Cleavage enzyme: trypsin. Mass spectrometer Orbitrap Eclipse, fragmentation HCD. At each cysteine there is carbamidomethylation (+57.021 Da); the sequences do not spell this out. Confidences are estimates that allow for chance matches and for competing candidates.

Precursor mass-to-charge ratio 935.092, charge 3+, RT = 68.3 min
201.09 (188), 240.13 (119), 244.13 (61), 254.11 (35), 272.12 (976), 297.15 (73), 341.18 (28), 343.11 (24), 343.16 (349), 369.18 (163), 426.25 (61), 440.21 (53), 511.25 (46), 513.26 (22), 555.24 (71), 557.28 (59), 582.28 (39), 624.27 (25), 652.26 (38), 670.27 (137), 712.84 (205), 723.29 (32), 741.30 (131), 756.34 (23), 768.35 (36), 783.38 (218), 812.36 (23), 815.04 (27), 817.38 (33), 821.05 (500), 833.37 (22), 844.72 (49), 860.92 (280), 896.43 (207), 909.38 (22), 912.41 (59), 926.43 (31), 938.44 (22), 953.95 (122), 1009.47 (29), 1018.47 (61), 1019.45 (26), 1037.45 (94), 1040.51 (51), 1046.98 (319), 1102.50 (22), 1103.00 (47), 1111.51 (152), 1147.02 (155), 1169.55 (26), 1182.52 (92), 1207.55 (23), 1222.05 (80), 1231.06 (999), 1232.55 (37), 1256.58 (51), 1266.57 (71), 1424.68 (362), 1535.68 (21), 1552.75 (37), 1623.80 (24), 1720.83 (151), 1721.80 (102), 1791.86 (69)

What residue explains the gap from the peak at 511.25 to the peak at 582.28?
For a gap of 71.03, the match is alanine (A), with residue mass 71.04.

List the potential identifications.
1. (ac)-SAAAPAAEGEDAPAQPASEKEPEMPGPR | 0.99

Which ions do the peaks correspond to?
b2 (201.09) | int. AAP (240.13) | a3 (244.13) | b3-H2O (254.11) | b3 (272.12) | int. PAQ (297.15) | b4 (343.16) | int. PAAE (369.18) | y4 (426.25) | b5 (440.21) | b6 (511.25) | int. PASEK (513.26) | int. PAAEGE (555.24) | y5 (557.28) | b7 (582.28) | y13 2+ (712.84) | b9 (768.35) | y7 (783.38) | y25 3+ (844.72) | y16 2+ (860.92) | y17 2+ (896.43) | y8 (912.41) | y18 2+ (953.95) | y19-H2O 2+ (1009.47) | y19 2+ (1018.47) | y9 (1040.51) | y20 2+ (1046.98) | y21-H2O 2+ (1102.50) | y21-NH3 2+ (1103.00) | y21 2+ (1111.51) | y22 2+ (1147.02) | y10 (1169.55) | y23 2+ (1182.52) | y24-H2O 2+ (1222.05) | y24 2+ (1231.06) | y11 (1256.58) | b26 2+ (1266.57) | y13 (1424.68) | y14 (1552.75) | y15 (1623.80) | y16 (1720.83) | y17 (1791.86)